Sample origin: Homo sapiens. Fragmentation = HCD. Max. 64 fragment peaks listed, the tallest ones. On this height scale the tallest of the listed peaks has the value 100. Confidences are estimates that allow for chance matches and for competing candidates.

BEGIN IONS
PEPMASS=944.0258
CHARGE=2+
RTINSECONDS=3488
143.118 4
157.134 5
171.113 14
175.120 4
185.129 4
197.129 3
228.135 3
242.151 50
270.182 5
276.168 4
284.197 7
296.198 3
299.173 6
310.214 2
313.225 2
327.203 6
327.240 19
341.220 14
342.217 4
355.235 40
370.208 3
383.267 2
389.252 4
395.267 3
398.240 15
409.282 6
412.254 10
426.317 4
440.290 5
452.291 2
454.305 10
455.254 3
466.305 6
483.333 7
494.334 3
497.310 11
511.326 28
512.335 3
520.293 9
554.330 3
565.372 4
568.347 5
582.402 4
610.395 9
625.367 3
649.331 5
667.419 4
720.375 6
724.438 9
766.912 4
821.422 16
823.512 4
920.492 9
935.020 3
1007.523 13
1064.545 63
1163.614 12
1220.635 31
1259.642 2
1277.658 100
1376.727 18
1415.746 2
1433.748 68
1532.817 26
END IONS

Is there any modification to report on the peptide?
No, nothing to report.

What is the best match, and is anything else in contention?
AVAIVGVGGVGSVTAEMLTR (almost certain)

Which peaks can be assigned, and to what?
143.118 is a2, 157.134 is int(AI-CO), 171.113 is b2, 175.120 is y1, 185.129 is int(AI), 242.151 is b3, 270.182 is int(IVG), 276.168 is y2, 284.197 is int(VAI), 327.240 is a4, 341.220 is int(AIVG), 355.235 is b4, 383.267 is int(VAIV), 389.252 is y3, 454.305 is b5, 483.333 is a6, 511.326 is b6, 520.293 is y4, 582.402 is a7, 610.395 is b7, 649.331 is y5, 667.419 is b8, 720.375 is y6, 724.438 is b9, 766.912 is y16++, 821.422 is y7, 823.512 is b10, 920.492 is y8, 935.020 is precursor-H2O++, 1007.523 is y9, 1064.545 is y10, 1163.614 is y11, 1220.635 is y12, 1259.642 is y13-H2O, 1277.658 is y13, 1376.727 is y14, 1415.746 is y15-H2O, 1433.748 is y15, 1532.817 is y16

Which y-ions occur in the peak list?
y1, y2, y3, y4, y5, y6, y7, y8, y9, y10, y11, y12, y13, y14, y15 and y16.

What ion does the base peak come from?
m/z 1277.658 is assigned as y13, that is, the last 13 residues (GGVGSVTAEMLTR), charge 1+.

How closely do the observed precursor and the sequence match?
Computed m/z 944.0220, giving +4.0 ppm error.